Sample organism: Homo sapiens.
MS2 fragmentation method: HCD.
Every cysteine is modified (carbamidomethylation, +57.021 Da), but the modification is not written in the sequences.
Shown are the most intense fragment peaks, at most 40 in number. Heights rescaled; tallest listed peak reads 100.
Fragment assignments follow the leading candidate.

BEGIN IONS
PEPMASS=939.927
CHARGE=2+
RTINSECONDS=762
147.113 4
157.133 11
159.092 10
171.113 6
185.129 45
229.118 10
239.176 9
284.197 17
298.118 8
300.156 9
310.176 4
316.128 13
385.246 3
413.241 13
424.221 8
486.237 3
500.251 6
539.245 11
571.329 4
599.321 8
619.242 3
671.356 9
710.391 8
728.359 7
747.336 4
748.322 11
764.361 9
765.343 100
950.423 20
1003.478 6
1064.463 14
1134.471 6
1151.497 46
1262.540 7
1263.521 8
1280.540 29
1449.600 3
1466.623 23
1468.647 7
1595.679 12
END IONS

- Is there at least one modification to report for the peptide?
  Yes, it bears deamidation on N13.

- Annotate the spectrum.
    147.113 y1+
  310.176 y2+
  424.221 y3+
  539.245 y4+
  765.343 y6+
  950.423 y8+
  1064.463 y9+
  1151.497 y10+
  1280.540 y11+
  1466.623 y12+
  1595.679 y13+
  185.129 b2+
  284.197 b3+
  413.241 b4+
  599.321 b5+
  728.359 b6+
  747.336 y6-H2O+
  748.322 y6-NH3+
  1134.471 y10-NH3+
  1262.540 y11-H2O+
  1263.521 y11-NH3+
  1449.600 y12-NH3+
  157.133 a2+
  385.246 a4+
  571.329 a5+
  171.113 int AV
  229.118 int VE
  298.118 int EW-H2O
  300.156 int AVE
  316.128 int EW
  486.237 int AVEW
  159.092 imm. W

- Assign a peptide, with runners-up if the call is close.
  1. IAVEWESNGQPEN[+0.9840]NYK 0.95